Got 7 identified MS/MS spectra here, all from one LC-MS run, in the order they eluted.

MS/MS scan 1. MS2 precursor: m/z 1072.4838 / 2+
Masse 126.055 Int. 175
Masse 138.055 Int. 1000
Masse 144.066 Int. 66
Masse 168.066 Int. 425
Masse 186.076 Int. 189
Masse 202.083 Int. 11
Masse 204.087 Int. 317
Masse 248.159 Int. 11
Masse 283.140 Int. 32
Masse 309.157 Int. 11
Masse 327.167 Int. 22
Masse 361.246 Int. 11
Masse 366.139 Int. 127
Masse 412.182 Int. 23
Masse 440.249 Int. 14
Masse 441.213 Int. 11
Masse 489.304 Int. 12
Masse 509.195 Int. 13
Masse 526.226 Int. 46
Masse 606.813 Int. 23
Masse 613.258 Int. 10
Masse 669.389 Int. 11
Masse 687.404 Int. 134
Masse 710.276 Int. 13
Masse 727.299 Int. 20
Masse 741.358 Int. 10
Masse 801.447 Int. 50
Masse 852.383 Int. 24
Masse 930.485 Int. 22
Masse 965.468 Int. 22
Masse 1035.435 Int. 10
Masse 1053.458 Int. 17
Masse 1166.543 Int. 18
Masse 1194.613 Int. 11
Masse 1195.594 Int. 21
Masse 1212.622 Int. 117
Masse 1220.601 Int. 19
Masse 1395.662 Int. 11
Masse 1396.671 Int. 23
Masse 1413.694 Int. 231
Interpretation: SNPGQENPTQITK with O-linked sugar of composition HexNAc2Hex2 (+730.264 Da); the site is not settled - 0.90
Measured neutral mass: 2142.953 Da
Marked peaks: y(2) 248.16, y(3) 361.25, y(4) 489.30, y(6) 687.40, y(7) 801.45, y(8) 930.49, y(11) 1212.62, y(11)^2 606.81, b(2) 202.08, b(6) 613.26, b(7) 727.30, b(10) 1053.46, b(11) 1166.54, y(6)-H2O 669.39, y(11)-H2O 1194.61, y(11)-NH3 1195.59, b(7)-NH3 710.28, oxonium HexNAc fragment 138.06, oxonium HexNAc fragment 144.07, oxonium HexNAc-2H2O 168.07, oxonium HexNAc-H2O 186.08, oxonium HexNAc 204.09, oxonium HexHexNAc 366.14, Y0 1413.69, internal PGQ 283.14, internal PTQ-H2O 309.16, internal PTQ 327.17, internal PGQE 412.18, internal PTQI 440.25, internal PGQEN 526.23

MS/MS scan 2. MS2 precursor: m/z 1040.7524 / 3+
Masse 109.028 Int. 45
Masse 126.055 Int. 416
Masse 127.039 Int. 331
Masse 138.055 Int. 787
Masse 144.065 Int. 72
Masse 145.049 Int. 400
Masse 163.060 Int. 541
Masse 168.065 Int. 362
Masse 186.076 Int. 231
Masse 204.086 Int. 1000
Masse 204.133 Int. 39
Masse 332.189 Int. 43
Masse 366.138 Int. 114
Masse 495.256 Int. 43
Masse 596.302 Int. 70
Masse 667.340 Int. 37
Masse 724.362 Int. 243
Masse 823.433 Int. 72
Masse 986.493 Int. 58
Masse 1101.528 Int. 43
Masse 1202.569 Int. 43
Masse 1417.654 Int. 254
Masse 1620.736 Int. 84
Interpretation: N[Glycan:HexNAc2Hex8]TTDYVGATYQGK - 0.90
Calculated monoisotopic mass: 3119.2335 Da
Protein's organism: Mus musculus
Measured neutral mass: 3119.235 Da
Marked peaks: y(2) 204.13, y(3) 332.19, y(4) 495.26, y(5) 596.30, y(6) 667.34, y(7) 724.36, y(8) 823.43, y(9) 986.49, y(10) 1101.53, y(11) 1202.57, oxonium HexNAc fragment 138.06, oxonium HexNAc fragment 144.07, oxonium HexNAc-2H2O 168.07, oxonium HexNAc-H2O 186.08, oxonium HexNAc 204.09, oxonium HexHexNAc 366.14, Y0 1417.65, Y1 1620.74

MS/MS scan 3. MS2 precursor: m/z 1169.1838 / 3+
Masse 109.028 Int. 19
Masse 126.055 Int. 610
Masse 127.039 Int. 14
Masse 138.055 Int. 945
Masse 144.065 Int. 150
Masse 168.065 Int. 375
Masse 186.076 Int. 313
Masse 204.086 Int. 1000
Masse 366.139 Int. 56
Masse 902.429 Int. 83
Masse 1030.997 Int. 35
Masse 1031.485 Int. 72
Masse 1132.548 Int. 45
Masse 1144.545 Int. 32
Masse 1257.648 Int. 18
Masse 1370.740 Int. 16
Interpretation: TGNTSTELIIEPERGNSDK plus an N-glycan near 1445 Da; its composition is open - 0.90
Measured neutral mass: 3504.530 Da
Marked peaks: y(8) 902.43, y(9) 1031.49, y(10) 1144.55, y(11) 1257.65, y(12) 1370.74, oxonium HexNAc fragment 138.06, oxonium HexNAc fragment 144.07, oxonium HexNAc-2H2O 168.07, oxonium HexNAc-H2O 186.08, oxonium HexNAc 204.09, oxonium HexHexNAc 366.14, Y0^2 1031.00, Y1^2 1132.55

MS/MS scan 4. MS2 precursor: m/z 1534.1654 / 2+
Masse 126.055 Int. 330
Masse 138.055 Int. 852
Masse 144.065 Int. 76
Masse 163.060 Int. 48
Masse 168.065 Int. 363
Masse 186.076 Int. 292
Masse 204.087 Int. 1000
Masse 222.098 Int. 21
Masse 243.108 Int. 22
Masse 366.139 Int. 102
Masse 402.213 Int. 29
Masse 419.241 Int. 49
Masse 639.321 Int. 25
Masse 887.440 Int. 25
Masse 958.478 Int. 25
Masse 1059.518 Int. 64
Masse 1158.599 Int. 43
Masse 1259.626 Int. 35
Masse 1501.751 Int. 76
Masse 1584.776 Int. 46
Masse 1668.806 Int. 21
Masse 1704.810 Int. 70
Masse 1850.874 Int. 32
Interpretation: N[Glycan:HexNAc3Hex5Fuc1]QTVTATFGYPFR - 0.90
Calculated monoisotopic mass: 3066.2963 Da
Protein's organism: Mus musculus
Measured neutral mass: 3066.316 Da
Marked peaks: y(3) 419.24, y(5) 639.32, y(7) 887.44, y(8) 958.48, y(9) 1059.52, y(10) 1158.60, y(11) 1259.63, b(2) 243.11, y(3)-NH3 402.21, oxonium HexNAc fragment 138.06, oxonium HexNAc fragment 144.07, oxonium HexNAc-2H2O 168.07, oxonium HexNAc-H2O 186.08, oxonium HexNAc 204.09, oxonium HexHexNAc 366.14, Y0 1501.75, Y1 1704.81, Y1+Fuc 1850.87

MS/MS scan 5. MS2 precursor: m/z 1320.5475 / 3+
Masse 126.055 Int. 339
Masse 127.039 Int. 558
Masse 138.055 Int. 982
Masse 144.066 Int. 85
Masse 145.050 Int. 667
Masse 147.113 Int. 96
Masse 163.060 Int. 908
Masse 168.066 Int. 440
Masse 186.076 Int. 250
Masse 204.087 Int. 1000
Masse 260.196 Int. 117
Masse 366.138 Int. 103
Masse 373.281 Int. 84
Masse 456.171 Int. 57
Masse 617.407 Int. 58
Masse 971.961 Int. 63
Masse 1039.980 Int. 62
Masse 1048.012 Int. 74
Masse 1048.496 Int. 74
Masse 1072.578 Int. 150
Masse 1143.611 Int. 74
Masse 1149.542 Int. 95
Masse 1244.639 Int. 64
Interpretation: YWN[Glycan:HexNAc2Hex9]YSHTAPQDDLMLIK - 0.90
Calculated monoisotopic mass: 3958.6222 Da
Protein's organism: Mus musculus
Measured neutral mass: 3958.621 Da
Marked peaks: y(1) 147.11, y(2) 260.20, y(3) 373.28, y(5) 617.41, y(9) 1072.58, y(10) 1143.61, y(11) 1244.64, oxonium HexNAc fragment 138.06, oxonium HexNAc fragment 144.07, oxonium HexNAc-2H2O 168.07, oxonium HexNAc-H2O 186.08, oxonium HexNAc 204.09, oxonium HexHexNAc 366.14, Y0^2 1048.01, Y1^2 1149.54, internal PQDD 456.17

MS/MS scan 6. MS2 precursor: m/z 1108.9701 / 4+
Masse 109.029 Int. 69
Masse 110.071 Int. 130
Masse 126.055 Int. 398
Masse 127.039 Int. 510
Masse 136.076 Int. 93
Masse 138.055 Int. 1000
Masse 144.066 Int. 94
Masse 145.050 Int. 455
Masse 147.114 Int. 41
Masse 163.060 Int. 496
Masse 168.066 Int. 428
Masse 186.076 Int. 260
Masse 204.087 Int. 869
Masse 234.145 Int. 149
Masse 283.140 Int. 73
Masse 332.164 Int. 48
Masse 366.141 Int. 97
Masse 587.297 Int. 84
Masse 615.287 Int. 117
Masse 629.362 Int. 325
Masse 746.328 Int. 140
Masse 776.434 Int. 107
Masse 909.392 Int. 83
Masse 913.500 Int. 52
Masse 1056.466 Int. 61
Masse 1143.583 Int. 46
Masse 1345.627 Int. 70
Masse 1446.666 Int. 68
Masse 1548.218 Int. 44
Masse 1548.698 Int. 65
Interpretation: YSVQHMYFTYN[Glycan:HexNAc2Hex7]LSDTEHFPNAISK - 0.90
Calculated monoisotopic mass: 4431.8510 Da
Protein's organism: Mus musculus
Measured neutral mass: 4431.851 Da
Marked peaks: y(1) 147.11, y(2) 234.15, y(6) 629.36, y(7) 776.43, y(8) 913.50, y(10) 1143.58, y(12) 1345.63, b(5) 615.29, b(6) 746.33, b(7) 909.39, b(8) 1056.47, b(3)-H2O 332.16, a(5) 587.30, oxonium HexNAc fragment 138.06, oxonium HexNAc fragment 144.07, oxonium HexNAc-2H2O 168.07, oxonium HexNAc-H2O 186.08, oxonium HexNAc 204.09, oxonium HexHexNAc 366.14, Y0^2 1446.67, Y1^2 1548.22, internal PNA 283.14, immonium H 110.07, immonium Y 136.08

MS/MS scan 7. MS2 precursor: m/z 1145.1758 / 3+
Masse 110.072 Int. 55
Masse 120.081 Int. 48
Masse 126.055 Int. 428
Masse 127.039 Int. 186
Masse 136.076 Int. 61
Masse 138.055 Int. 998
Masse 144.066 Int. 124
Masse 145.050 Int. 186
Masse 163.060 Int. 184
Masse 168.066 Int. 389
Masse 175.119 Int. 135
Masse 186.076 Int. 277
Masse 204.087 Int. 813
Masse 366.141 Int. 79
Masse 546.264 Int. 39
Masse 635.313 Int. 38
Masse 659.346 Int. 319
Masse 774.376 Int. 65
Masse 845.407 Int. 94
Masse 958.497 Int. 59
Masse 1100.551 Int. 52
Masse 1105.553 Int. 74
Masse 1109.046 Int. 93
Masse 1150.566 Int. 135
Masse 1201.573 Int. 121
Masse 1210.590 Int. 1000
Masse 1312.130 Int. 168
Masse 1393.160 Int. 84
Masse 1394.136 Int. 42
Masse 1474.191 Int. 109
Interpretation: ESVYRN[Glycan:HexNAc2Hex5]YSIFLADINQER - 0.90
Calculated monoisotopic mass: 3432.5091 Da
Protein's organism: Mus musculus
Measured neutral mass: 3432.506 Da
Marked peaks: y(1) 175.12, y(4) 546.26, y(5) 659.35, y(6) 774.38, y(7) 845.41, y(8) 958.50, y(9) 1105.55, b(5) 635.31, oxonium HexNAc fragment 138.06, oxonium HexNAc fragment 144.07, oxonium HexNAc-2H2O 168.07, oxonium HexNAc-H2O 186.08, oxonium HexNAc 204.09, oxonium HexHexNAc 366.14, Y0^2 1109.05, Y1^2 1210.59, Y2^2 1312.13, Y3^2 1393.16, Y4^2 1474.19, immonium F 120.08, immonium Y 136.08

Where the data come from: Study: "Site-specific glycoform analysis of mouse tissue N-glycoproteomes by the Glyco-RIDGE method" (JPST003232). The sample is from Mus musculus. Sample details: material: testis. The proteins were cleaved with trypsin. Acquired on LTQ Orbitrap Velos.